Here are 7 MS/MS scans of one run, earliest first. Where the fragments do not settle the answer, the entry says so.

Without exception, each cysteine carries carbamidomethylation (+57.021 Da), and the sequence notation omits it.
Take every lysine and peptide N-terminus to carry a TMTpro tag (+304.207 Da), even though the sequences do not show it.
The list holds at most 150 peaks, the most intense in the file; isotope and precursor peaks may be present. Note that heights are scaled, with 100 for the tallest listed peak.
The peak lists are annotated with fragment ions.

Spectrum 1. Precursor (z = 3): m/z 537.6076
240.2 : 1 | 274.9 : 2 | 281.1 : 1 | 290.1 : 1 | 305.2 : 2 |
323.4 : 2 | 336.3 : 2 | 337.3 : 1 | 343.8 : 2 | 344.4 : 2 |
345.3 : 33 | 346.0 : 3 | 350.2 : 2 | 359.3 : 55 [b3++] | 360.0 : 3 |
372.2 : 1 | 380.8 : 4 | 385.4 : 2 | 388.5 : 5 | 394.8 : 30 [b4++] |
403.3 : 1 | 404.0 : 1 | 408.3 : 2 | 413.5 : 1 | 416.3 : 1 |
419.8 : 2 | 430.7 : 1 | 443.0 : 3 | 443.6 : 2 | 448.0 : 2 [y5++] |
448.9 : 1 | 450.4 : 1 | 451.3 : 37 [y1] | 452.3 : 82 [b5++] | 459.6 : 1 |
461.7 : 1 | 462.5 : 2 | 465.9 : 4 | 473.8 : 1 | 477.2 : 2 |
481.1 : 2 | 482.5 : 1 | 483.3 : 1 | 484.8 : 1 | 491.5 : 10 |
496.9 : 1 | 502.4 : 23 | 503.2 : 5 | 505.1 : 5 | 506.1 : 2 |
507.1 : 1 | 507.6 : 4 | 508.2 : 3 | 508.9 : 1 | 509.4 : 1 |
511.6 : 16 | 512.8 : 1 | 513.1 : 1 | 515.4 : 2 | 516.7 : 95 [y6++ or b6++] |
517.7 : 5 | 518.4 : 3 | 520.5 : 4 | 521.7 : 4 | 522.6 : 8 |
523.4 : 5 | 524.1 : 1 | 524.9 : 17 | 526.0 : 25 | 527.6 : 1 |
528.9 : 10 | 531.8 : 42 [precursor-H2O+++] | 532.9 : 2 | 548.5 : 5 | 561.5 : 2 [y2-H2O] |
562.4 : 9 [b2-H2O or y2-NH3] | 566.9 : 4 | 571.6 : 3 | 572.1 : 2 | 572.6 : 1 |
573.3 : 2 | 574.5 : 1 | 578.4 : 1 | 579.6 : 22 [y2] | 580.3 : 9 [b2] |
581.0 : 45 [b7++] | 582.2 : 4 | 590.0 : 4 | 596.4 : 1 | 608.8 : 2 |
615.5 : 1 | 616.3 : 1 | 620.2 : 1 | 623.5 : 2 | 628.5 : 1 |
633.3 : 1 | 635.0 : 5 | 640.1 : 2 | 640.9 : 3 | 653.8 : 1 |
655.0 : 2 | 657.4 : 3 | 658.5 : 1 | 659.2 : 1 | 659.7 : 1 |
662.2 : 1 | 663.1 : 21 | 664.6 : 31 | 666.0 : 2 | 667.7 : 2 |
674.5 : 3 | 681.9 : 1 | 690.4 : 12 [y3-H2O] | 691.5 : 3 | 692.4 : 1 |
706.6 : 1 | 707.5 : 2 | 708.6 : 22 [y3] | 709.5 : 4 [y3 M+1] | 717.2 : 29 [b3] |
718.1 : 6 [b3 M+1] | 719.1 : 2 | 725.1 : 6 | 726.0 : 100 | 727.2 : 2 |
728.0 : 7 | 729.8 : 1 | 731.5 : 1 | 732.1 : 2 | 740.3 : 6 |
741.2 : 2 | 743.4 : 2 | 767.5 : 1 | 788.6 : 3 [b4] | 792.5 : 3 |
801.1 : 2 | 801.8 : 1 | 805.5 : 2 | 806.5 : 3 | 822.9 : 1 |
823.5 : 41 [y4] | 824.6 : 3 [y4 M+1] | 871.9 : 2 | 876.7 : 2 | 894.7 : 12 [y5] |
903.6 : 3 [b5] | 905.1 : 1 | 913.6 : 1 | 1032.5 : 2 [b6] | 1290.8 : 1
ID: CDHADEQK
Conf.: 99%
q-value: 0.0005
Protein match: CCHC-type zinc finger nucleic acid binding protein (Cnbp, P53996)
Stretches of unproven order: C1-D2

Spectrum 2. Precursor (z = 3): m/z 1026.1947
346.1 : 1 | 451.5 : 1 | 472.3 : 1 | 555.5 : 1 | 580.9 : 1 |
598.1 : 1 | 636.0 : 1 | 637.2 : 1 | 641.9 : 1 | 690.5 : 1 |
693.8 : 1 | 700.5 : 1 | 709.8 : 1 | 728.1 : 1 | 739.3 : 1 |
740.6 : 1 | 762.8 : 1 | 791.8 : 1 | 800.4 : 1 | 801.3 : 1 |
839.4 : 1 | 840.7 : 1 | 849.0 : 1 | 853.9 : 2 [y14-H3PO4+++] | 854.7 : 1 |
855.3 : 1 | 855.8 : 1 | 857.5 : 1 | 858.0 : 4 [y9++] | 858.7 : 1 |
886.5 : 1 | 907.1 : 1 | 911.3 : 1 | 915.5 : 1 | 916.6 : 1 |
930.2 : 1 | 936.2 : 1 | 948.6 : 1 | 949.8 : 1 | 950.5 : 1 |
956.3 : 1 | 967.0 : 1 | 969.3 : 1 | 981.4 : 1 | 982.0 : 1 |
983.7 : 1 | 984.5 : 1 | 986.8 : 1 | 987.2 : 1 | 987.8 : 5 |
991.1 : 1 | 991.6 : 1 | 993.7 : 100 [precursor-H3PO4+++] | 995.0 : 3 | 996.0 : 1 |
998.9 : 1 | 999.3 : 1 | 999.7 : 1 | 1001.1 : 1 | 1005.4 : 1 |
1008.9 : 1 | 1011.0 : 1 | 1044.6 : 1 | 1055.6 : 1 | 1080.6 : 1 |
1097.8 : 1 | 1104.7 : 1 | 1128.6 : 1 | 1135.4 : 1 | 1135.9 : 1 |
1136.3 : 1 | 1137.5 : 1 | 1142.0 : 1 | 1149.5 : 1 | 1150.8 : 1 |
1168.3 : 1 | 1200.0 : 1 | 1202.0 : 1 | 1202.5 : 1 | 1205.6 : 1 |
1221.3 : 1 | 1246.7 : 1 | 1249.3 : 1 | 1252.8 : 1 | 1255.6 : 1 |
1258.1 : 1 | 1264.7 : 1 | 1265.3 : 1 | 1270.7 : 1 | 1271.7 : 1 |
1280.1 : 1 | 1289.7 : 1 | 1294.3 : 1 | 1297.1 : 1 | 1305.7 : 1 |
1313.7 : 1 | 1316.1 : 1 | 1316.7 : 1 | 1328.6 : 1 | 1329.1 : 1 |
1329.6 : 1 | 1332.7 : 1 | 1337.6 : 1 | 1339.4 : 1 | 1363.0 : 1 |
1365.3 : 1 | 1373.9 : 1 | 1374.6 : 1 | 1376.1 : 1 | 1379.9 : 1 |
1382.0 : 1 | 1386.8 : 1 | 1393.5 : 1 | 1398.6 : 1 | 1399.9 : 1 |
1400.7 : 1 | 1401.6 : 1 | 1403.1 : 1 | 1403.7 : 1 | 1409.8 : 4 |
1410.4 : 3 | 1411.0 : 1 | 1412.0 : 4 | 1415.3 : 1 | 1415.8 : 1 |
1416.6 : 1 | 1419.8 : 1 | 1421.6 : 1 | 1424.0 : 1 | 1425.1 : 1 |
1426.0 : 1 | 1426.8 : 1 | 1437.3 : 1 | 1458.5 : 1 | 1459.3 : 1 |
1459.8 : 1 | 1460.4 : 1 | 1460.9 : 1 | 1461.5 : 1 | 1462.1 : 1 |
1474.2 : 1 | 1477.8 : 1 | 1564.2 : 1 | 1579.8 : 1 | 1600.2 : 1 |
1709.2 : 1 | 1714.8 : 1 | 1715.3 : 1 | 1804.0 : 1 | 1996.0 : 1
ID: DKEVS[Phospho]DDEAEEKEEK
Conf.: 50%

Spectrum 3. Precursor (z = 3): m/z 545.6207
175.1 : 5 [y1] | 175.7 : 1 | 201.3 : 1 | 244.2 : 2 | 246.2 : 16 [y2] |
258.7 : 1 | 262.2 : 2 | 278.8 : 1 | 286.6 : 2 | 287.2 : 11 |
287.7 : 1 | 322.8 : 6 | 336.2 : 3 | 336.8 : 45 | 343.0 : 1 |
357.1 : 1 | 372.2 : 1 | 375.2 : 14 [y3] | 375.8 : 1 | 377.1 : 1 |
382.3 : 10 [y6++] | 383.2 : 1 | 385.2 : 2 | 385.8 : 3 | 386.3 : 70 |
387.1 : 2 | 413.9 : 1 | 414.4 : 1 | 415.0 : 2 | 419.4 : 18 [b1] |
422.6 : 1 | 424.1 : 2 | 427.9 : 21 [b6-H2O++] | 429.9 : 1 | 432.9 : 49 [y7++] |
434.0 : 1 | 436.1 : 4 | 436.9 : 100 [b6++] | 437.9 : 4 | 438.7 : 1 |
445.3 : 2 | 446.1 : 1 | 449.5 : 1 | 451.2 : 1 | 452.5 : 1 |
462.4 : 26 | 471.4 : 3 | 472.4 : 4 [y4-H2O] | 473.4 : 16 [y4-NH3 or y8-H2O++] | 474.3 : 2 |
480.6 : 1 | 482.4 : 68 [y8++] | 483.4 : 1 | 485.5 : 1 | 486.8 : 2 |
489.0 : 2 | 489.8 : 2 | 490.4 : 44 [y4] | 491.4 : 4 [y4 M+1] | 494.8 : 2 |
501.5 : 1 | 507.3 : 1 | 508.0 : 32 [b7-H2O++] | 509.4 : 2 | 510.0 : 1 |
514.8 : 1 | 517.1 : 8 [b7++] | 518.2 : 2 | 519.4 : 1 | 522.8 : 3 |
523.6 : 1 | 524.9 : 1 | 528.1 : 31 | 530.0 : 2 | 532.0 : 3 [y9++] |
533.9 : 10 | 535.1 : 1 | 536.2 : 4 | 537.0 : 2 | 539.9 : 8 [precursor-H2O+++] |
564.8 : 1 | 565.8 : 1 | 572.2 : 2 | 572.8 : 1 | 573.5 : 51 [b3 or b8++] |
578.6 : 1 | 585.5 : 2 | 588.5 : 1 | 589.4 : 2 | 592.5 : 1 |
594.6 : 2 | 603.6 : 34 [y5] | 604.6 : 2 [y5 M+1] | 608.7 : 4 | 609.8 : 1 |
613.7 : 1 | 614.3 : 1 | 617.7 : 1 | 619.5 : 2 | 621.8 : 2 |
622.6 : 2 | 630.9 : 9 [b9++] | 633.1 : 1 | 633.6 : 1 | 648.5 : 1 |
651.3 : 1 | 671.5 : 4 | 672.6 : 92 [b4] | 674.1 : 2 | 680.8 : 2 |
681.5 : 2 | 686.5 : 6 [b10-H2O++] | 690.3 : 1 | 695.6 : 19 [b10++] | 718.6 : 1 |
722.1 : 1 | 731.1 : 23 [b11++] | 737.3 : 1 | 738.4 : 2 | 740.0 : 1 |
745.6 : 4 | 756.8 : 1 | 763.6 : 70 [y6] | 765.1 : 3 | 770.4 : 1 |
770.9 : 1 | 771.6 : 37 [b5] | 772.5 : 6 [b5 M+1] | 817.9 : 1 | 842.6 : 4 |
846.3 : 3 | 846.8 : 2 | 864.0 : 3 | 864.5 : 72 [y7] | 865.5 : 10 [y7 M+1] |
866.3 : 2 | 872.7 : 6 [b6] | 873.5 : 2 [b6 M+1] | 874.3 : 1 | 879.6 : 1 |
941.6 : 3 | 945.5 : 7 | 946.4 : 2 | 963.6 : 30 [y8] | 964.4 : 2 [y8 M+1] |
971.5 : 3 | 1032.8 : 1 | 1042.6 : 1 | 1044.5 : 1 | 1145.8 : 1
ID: NPGVVTCLDEAR
Conf.: 99%
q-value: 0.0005
Protein match: Ubiquitin-like modifier-activating enzyme 1 (Uba1, Q02053)
Stretches of unproven order: P2-G3

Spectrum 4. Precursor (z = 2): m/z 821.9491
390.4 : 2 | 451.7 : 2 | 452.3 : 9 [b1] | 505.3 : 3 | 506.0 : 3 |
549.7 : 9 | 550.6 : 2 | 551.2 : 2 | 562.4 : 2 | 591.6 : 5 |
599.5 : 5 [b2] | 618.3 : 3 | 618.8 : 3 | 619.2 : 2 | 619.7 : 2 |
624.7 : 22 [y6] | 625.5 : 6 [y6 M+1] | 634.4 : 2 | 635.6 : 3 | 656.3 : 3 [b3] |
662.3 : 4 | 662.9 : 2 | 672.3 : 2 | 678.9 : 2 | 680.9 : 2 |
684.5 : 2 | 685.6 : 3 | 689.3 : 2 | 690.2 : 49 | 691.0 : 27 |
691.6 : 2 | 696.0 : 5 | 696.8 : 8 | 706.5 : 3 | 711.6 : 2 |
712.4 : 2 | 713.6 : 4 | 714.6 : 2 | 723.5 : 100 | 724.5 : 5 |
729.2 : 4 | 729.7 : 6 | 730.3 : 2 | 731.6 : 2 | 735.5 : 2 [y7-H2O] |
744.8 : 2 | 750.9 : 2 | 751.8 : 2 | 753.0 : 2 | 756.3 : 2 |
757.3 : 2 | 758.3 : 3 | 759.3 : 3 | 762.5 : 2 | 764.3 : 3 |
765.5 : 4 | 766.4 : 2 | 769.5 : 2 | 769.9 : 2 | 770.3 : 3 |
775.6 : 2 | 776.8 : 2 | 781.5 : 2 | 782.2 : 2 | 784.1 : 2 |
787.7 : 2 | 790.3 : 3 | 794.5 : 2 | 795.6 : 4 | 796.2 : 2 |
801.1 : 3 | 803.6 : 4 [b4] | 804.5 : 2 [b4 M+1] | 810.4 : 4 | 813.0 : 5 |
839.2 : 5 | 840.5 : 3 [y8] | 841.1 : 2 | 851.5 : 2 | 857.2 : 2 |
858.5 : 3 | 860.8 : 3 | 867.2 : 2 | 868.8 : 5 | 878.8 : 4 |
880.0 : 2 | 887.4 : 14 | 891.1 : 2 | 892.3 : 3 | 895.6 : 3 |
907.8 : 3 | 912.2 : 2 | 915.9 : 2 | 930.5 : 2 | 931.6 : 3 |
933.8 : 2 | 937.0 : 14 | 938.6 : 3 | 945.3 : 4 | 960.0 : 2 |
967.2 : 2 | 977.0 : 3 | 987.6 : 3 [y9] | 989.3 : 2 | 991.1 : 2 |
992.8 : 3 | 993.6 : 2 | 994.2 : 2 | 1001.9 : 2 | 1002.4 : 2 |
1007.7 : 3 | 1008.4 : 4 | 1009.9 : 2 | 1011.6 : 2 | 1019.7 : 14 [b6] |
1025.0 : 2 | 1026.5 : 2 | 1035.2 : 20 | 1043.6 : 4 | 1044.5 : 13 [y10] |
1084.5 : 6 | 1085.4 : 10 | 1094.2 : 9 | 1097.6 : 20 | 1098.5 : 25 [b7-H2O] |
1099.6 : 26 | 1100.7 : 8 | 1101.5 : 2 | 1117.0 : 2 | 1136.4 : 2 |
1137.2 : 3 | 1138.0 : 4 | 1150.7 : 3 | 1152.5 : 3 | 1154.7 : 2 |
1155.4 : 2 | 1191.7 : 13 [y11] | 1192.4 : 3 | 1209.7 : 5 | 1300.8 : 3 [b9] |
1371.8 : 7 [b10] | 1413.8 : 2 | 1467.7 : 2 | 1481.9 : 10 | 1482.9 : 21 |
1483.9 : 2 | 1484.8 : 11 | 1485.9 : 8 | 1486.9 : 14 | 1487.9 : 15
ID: FFGFSEPLAAPR
Conf.: 70%

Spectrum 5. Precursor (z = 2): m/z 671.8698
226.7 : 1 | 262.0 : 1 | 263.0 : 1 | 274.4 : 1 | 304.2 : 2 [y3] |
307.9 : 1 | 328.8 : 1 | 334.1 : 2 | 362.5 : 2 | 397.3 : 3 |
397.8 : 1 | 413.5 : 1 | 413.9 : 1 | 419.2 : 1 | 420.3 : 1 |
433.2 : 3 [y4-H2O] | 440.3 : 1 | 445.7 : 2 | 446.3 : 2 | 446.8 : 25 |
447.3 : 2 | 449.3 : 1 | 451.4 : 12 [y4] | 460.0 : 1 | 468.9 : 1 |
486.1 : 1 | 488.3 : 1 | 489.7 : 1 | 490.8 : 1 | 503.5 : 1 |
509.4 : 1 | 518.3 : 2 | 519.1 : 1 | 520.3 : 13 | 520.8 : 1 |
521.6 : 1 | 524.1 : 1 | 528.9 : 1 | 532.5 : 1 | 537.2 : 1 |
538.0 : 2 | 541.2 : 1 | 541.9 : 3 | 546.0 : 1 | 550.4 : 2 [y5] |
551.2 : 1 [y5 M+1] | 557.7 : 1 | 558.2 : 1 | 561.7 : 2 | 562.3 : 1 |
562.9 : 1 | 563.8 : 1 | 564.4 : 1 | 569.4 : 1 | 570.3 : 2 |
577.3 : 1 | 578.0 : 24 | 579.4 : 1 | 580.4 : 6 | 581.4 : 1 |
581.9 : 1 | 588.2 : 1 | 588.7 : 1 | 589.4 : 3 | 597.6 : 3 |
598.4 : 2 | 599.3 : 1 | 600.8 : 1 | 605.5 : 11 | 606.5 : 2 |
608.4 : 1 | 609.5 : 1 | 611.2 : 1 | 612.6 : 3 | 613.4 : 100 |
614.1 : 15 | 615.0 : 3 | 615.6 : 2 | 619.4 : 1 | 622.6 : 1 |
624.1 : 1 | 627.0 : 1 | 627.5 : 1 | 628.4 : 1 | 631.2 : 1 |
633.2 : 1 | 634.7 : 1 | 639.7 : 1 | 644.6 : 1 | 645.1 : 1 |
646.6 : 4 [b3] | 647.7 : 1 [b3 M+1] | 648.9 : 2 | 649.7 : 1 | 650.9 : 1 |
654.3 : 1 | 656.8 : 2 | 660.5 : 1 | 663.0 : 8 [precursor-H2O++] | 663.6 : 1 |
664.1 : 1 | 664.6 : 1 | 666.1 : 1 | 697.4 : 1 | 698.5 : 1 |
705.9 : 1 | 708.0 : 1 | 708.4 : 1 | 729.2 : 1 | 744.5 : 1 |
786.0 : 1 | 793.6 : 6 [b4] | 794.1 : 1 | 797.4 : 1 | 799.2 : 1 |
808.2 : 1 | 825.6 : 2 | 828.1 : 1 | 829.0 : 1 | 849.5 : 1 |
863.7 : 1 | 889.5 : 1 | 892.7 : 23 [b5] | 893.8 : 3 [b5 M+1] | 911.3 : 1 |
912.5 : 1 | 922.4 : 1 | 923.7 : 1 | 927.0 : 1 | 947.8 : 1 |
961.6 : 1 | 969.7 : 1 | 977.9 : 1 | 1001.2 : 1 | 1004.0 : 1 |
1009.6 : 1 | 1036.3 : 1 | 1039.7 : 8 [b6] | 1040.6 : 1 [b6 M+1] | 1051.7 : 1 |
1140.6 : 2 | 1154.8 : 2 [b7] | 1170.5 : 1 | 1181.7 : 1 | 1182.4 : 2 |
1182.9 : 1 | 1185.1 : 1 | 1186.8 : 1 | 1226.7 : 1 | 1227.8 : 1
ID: NVQFVFDAV
Conf.: 99%
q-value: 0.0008
Stretches of unproven order: N1-Q3, A8-V9

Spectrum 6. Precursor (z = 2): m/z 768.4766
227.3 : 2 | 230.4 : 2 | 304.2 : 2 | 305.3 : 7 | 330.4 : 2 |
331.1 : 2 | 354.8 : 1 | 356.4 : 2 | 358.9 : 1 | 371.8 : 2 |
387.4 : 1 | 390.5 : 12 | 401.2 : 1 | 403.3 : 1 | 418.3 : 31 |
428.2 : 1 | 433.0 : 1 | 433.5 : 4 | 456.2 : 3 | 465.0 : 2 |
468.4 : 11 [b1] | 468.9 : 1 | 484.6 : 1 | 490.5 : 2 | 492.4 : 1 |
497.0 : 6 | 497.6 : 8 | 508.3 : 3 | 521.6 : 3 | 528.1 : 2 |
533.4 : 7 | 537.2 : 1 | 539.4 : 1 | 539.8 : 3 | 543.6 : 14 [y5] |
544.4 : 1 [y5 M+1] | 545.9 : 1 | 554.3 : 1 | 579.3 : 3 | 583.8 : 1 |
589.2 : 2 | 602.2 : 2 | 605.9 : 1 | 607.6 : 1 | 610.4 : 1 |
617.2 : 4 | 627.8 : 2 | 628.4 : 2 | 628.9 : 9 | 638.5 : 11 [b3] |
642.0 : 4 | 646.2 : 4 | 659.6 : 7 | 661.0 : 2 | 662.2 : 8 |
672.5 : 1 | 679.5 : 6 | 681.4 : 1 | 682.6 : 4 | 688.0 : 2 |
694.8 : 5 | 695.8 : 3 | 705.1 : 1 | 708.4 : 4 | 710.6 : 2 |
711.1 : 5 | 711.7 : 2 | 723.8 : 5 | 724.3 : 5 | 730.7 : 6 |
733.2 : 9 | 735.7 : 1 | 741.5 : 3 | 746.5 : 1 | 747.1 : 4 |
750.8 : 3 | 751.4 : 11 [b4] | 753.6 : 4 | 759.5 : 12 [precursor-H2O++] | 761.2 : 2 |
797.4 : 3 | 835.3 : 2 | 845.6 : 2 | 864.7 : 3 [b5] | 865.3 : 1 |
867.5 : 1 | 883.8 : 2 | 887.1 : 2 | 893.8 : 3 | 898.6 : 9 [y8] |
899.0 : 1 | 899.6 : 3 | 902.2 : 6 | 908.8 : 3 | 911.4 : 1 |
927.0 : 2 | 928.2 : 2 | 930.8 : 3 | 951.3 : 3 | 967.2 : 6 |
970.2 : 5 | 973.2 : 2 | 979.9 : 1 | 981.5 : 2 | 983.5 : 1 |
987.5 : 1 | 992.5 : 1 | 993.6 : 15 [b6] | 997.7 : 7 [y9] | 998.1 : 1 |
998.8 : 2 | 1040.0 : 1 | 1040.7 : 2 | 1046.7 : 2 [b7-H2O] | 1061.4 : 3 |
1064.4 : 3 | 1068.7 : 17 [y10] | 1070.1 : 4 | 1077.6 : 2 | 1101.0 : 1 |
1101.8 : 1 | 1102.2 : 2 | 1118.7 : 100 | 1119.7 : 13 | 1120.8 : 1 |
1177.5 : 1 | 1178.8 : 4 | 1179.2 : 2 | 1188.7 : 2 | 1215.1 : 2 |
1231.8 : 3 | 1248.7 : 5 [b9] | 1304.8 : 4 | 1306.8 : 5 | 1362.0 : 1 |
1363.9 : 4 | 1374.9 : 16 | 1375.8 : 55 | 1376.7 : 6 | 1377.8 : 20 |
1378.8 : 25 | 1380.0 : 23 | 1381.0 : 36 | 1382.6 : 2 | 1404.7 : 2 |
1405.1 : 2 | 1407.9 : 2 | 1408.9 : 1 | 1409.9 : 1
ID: YAVLLEALALR
Conf.: 85%
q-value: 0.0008
Protein match: COP9 signalosome complex subunit 7a (Cops7a, Q9CZ04)
Stretches of unproven order: A7-A9, L10-R11

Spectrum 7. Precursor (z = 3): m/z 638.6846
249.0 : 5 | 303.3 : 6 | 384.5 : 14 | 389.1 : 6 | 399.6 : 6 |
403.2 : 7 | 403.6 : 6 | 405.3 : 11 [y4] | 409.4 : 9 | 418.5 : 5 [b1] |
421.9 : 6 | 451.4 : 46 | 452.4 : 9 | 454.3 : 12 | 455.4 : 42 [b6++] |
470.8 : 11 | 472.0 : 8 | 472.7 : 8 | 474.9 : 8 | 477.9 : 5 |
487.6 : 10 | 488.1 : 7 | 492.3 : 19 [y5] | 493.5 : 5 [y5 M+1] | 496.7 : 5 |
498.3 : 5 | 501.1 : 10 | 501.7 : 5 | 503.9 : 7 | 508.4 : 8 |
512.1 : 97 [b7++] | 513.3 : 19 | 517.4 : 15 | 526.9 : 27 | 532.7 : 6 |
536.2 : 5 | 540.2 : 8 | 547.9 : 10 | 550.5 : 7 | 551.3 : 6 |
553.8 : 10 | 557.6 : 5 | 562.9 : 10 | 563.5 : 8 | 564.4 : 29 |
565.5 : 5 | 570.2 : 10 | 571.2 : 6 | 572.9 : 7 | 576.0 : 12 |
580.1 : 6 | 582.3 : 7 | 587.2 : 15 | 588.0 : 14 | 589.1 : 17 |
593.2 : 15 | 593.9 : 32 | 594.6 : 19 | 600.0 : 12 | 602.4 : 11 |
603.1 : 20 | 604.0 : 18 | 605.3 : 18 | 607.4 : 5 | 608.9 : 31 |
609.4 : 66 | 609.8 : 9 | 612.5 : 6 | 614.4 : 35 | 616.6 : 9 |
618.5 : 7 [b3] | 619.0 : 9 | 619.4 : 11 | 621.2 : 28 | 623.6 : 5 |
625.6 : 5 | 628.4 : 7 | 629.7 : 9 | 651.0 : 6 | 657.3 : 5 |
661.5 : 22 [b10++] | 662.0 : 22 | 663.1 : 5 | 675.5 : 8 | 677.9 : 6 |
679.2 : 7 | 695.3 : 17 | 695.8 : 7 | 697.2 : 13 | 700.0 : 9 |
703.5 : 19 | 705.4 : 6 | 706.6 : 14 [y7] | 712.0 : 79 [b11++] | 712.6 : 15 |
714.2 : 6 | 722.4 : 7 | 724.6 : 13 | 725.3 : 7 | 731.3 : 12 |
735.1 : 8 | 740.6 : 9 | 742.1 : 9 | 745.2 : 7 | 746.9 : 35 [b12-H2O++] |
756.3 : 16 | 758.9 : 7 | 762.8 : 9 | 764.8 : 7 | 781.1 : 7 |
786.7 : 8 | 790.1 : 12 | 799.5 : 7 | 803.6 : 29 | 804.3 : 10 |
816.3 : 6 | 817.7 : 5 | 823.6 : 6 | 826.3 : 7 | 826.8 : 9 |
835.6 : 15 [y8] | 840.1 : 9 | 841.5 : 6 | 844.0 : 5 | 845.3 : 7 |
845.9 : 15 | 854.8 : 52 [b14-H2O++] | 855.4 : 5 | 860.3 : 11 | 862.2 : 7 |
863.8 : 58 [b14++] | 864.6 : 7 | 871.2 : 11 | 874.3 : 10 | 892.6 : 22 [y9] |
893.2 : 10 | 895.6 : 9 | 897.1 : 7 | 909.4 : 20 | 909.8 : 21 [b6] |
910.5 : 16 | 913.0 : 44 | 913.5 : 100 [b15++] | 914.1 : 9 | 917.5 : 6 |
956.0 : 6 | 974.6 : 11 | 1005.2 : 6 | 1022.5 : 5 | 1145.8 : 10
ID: LTVSGFLGELTSSEVA
Conf.: 90%
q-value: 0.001
Protein match: S-arrestin (Sag, P20443)
Stretches of unproven order: T2-V3, S4-F6, S13-E14

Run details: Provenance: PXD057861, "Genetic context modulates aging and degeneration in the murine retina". The sample under study is from Mus musculus. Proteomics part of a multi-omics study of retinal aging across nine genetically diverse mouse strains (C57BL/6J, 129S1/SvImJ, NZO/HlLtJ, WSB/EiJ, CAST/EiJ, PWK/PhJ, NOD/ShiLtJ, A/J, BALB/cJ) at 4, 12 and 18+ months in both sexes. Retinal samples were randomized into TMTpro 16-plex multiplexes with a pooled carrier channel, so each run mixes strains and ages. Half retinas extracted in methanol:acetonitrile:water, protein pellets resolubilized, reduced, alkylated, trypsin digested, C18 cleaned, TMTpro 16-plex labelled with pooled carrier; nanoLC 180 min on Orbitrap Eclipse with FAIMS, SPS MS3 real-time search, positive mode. The protease used was trypsin. Mass spectrometer Orbitrap Eclipse, fragmentation CID. Expect fragment mass errors of up to 0.5 m/z.